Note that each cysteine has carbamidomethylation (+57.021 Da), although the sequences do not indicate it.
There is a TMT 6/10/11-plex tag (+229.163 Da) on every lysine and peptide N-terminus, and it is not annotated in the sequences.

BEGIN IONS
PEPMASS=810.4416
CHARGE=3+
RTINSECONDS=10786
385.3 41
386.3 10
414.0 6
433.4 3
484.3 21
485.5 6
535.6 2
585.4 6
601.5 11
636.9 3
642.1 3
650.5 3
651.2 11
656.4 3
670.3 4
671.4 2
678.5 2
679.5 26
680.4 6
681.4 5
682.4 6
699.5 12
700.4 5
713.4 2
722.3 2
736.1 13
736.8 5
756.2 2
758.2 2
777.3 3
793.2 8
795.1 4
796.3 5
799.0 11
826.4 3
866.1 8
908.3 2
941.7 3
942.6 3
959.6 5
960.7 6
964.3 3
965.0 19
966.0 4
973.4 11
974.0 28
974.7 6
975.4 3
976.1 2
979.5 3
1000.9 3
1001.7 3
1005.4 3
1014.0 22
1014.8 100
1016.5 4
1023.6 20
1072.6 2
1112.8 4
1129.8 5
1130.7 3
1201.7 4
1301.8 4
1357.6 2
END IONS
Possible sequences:
- GSGPQGIEDMVGLFINTVPLR: very high, 99%
Chemical formula: C105[13C]4H178N27[15N]O32S
Calculated monoisotopic mass: 2428.2987 Da
Protein's organism: Paratrimastix pyriformis
Fragment ions:
ion	m/z
y3	385.3
y4	484.3
y5	585.4
y6	699.5
y8	959.6
y9	1072.6
y10	1129.8
b5	656.4
b6	713.4
b7	826.4
b10	1201.7
b10 2+	601.5
b11 2+	651.2
b12	1357.6
b12 2+	679.5
b13 2+	736.1
b15 2+	866.1
b17 2+	973.4
y6-NH3	682.4
y8-H2O	941.7
b18-H2O 2+	1014.0
b17-H2O 2+ or b17-NH3 2+	965.0
y3 13C	386.3
y4 13C	485.5
y6 13C	700.4
y10 13C	1130.7

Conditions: Species: Paratrimastix pyriformis. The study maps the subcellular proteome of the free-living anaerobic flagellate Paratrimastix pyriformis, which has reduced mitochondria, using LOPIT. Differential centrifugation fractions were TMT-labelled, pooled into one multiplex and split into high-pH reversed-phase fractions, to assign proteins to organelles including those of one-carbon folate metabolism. The sample: material: cells; tmt channels: differential centrifugation subcellular fractions (LOPIT). The digesting enzyme was trypsin. Data were collected with CID fragmentation on Orbitrap Fusion. MS2 resolution: low (0.5 m/z tolerance).